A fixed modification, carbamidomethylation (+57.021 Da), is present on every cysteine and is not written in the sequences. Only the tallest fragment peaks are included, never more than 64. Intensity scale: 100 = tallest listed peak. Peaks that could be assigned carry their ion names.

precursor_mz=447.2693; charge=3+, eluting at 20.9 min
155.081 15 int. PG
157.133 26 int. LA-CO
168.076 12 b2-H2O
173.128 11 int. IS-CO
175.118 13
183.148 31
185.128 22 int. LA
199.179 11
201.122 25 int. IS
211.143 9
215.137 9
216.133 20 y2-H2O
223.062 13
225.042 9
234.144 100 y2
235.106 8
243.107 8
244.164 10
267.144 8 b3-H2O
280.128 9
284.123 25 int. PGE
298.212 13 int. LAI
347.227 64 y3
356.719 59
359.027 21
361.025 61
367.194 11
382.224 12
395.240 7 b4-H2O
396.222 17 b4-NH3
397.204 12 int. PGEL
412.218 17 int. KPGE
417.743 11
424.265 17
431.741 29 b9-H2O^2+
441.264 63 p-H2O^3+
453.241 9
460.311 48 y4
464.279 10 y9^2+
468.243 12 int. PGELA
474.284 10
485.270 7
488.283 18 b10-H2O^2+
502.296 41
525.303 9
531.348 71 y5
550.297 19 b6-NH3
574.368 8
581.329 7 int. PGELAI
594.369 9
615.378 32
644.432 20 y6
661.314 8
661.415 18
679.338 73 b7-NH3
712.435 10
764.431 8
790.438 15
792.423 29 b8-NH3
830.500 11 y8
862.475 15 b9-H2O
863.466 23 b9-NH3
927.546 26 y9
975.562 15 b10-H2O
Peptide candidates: {"QGVKPGELAIISK": "99%"}
Modified residues: none
Calculated mass: 1338.7871 Da
Mass error: -0.8 ppm
Intensity explained: 64%
Backbone bonds with an ion: 7 of 12
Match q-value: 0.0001
Measured neutral mass: 1338.786 Da

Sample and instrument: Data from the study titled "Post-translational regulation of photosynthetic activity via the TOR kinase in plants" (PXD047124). The analysed material came from Nicotiana benthamiana. Sample details: material: leaf; treatment: biotin labelling; extract: streptavidin enrichment of biotinylated proteins. The proteins were cleaved with trypsin. Data were collected with HCD fragmentation on Q Exactive.